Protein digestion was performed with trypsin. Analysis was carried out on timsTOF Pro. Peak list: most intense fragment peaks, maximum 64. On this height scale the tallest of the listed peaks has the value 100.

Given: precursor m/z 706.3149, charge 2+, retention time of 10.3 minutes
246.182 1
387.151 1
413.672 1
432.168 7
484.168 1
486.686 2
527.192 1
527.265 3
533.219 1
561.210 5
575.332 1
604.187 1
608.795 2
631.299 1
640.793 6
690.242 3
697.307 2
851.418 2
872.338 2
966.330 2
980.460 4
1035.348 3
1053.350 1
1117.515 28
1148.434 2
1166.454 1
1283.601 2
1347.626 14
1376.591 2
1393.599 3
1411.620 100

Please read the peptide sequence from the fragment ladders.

For the precursor at m/z 706.3149 in charge state 2+, the neutral mass is 1410.615 Da.

y series, reading in from the C-terminus, initial value water plus a proton (19.018):
y2 246.182: +227.164 = possibly K + V
y? 575.332: +329.150 = an open gap
y? 851.418: +276.086 = possibly E + M(+15.99)
y? 980.460: +129.042 = E
y? 1117.515: +137.055 = H
From the last y ion to the whole peptide (MH+): 294.11 = possibly F + M(+15.99), or M + Y

From the N-terminus, the b series, with one proton (1.007) as its origin:
b? 432.168: +431.161 = an open gap
b? 561.210: +129.042 = E
b? 690.242: +129.032 = E
b? 966.330: +276.088 = possibly E + M(+15.99)
b? 1053.350: +87.020 = S
b? 1166.454: +113.104 = L/I
MH+ - H2O - last b ion: 227.16 = possibly A + R, or K + V

Across the two ladders, b 690.242 to the complement of y 575.332: 147.06 = M(+15.99)
Across the two ladders, b 966.330 to the complement of y 575.332: 129.03 = E

What the steps support is {294.11}HEEM[+15.9949]ESL{227.164}; they leave the rest open. I and L are not distinguished.

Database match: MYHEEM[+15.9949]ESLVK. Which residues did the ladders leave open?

Gap 294.11 -> MY (294.104)
Gap 227.164 -> VK (227.163)
Calculated mass 1410.616 Da; observed 1410.615 Da.

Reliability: 99%
Annotation:
* 246.18 = y_2
* 575.33 = y_5
* 851.42 = y_7
* 980.46 = y_8
* 1117.52 = y_9
* 640.79 = y_10(2+)
* 432.17 = b_3
* 561.21 = b_4
* 690.24 = b_5
* 966.33 = b_7
* 1053.35 = b_8
* 527.19 = b_8(2+)
* 1166.45 = b_9
* 608.80 = y_10-CH4SO(2+)
* 1035.35 = b_8-H2O
* 1148.43 = b_9-H2O
* 533.22 = a_4
* 697.31 = precursor-H2O(2+)
* 1411.62 = precursor